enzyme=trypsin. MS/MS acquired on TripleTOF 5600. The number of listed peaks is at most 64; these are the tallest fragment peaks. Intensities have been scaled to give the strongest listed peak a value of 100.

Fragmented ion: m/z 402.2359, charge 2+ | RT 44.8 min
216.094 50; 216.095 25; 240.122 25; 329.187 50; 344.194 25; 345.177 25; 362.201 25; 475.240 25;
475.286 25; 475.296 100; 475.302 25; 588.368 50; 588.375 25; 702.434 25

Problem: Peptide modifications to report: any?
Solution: No reportable modification.

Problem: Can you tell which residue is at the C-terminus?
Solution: That is lysine (K).

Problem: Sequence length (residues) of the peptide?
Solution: Peptide length = 7 residues.

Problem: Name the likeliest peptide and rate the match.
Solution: TNLLNTK (0.95)

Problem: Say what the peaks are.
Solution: y3+ (362.201), y4+ (475.286), y5+ (588.375), b2+ (216.095), b3+ (329.187), y3-H2O+ (344.194), y3-NH3+ (345.177)

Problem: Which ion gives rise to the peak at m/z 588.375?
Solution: Peak m/z 588.375 -> y5+: the last 5 residues (LLNTK), charge 1+.